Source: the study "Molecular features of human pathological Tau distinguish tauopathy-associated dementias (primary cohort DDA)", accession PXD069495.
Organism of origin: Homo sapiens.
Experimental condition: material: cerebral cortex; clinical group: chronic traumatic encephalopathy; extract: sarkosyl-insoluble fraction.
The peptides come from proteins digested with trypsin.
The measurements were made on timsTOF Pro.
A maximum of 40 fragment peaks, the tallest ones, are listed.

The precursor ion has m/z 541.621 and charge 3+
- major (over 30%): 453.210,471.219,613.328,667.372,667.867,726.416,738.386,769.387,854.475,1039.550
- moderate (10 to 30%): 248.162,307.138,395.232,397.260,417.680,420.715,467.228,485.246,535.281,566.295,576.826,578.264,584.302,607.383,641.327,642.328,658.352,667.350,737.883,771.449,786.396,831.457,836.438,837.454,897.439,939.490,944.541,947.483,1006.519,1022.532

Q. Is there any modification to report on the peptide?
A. No, nothing to report.

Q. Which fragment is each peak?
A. {"y(3)+": 397.260, "y(5)+": 613.328, "y(6)+": 726.416, "y(7)+": 854.475, "y(9)+": 1039.550, "y(10)++": 576.826, "b(5)+": 471.219, "b(6)+": 584.302, "b(7)+": 641.327, "b(8)+": 769.387, "b(9)+": 897.439, "y(7)-NH3+": 837.454, "y(9)-NH3+": 1022.532, "b(5)-H2O+": 453.210, "b(6)-H2O+": 566.295, "internal-LSEH": 467.228}

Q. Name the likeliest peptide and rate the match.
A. PGTSQLGQQLSEHLK, very strong

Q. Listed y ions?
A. y3, y5, y6, y7, y9 and y10.